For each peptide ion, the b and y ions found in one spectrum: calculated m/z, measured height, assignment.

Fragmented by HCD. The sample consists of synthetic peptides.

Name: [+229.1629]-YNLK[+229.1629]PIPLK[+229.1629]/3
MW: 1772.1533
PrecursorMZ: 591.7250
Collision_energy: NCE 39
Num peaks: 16
293.710 3 y3 2+
376.276 26 y1
393.234 7 b1
489.313 66 b4 2+
507.276 12 b2
537.839 8 b5 2+
577.407 10 y6 2+
586.413 100 y3
594.381 51 b6 2+
620.361 9 b3
633.949 5 y7 2+
690.971 8 y8 2+
796.549 33 y5
977.618 5 b4
1153.807 1 y6
1187.755 4 b6

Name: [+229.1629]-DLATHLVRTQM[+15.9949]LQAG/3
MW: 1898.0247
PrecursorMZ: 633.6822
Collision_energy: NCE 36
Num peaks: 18
147.076 24 y2
275.135 5 y3
345.197 20 b1
384.216 67 b5 2+
440.758 24 b6 2+
458.281 12 b2
490.292 8 b7 2+
529.318 30 b3
568.343 16 b8 2+
618.867 10 b9 2+
630.366 73 b4
682.896 86 b10 2+
756.414 100 b11 2+
812.956 36 b12 2+
876.985 10 b13 2+
880.509 4 b6
979.577 2 b7
1019.530 4 y9

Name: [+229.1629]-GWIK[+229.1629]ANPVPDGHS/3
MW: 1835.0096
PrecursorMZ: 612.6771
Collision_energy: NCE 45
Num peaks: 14
243.109 14 y2
287.192 10 b1
300.130 8 y3
415.157 3 y4
472.310 29 b4 2+
473.271 17 b2
507.829 25 b5 2+
512.210 8 y5
564.850 100 b6 2+
586.355 10 b3
613.377 13 b7 2+
662.911 4 b8 2+
943.613 2 b4
1128.693 2 b6

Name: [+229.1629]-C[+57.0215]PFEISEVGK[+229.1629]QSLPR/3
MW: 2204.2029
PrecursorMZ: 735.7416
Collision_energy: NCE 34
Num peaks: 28
175.119 25 y1
272.172 20 y2
385.256 7 y3
390.201 100 b1
472.288 5 y4
479.306 5 y6 2+
487.254 9 b2
507.816 9 y7 2+
557.351 36 y8 2+
600.346 11 y5
621.872 5 y9 2+
634.322 9 b3
665.388 14 y10 2+
721.930 30 y11 2+
763.365 45 b4
786.451 11 y12 2+
803.439 9 b10 2+
859.986 9 y13 2+
867.468 7 b11 2+
876.449 14 b5
908.512 89 y14 2+
910.984 16 b12 2+
963.481 5 b6
967.526 16 b13 2+
1014.626 9 y7
1016.053 14 b14 2+
1092.523 11 b7
1113.694 7 y8

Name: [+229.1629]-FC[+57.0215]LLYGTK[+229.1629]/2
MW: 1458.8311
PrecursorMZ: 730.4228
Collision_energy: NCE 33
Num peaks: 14
376.276 60 y1
377.239 83 b1
477.323 24 y2
534.345 100 y3
537.269 63 b2
542.307 2 y7 2+
650.353 64 b3
697.408 87 y4
763.437 67 b4
810.492 37 y5
923.576 15 y6
926.501 24 b5
983.522 7 b6
1083.607 21 y7

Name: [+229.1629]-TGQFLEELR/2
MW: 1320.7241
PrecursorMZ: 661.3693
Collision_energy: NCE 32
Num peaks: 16
175.119 52 y1
288.203 100 y2
331.218 16 b1
388.239 6 b2
417.246 23 y3
516.298 25 b3
546.288 5 y4
659.372 7 y5
663.366 39 b4
776.450 32 b5
806.441 9 y6
905.493 54 b6
934.499 5 y7
991.521 27 y8
1034.536 89 b7
1147.620 20 b8

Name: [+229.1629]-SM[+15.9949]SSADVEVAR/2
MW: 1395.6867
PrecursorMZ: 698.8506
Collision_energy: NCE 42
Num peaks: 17
175.119 81 y1
246.156 12 y2
317.202 25 b1
345.224 39 y3
464.238 2 b2
474.267 6 y4
551.270 2 b3
573.336 100 y5
638.302 3 b4
688.362 11 y6
709.339 3 b5
759.400 11 y7
824.366 17 b6
846.432 22 y8
923.434 4 b7
933.464 16 y9
1052.477 5 b8